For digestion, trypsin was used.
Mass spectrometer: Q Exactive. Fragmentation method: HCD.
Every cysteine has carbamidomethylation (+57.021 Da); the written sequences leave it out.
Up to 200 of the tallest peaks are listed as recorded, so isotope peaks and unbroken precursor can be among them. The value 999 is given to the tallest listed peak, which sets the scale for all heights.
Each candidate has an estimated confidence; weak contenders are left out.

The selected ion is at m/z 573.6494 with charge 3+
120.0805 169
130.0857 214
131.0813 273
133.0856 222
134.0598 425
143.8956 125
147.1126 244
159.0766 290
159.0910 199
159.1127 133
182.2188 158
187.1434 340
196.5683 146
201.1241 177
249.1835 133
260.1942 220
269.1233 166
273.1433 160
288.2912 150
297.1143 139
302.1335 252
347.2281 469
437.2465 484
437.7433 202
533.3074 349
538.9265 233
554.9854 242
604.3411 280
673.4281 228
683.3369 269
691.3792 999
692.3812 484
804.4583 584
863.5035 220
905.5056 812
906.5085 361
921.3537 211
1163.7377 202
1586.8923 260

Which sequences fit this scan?
GTQSVDILTLSAWSLK
Assignment confidence: 99%

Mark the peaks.
y1-NH3: 130.0857
a2: 131.0813
y1: 147.1126
b2: 159.0766
imm W: 159.0910
internal LS: 201.1241
y2: 260.1942
b3-H2O: 269.1233
internal SVD: 302.1335
y3: 347.2281
y4: 533.3074
y5: 604.3411
b7-H2O: 683.3369
y6: 691.3792
y6 isotope: 692.3812
y7: 804.4583
y8: 905.5056
y8 isotope: 906.5085

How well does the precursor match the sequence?
m/z calculated: 573.6490. Resulting error: +0.8 ppm.

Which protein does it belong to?
Beta-fructofuranosidase, insoluble isoenzyme CWINV3 (CWINV3, Q67XZ3, Arabidopsis thaliana), residues 554 to 569; the same sequence is also encoded elsewhere (other genes: 4).

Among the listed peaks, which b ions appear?
b2.

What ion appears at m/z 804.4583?
m/z 804.4583 is labelled y7, which refers to the last 7 residues (LSAWSLK), charge 1+.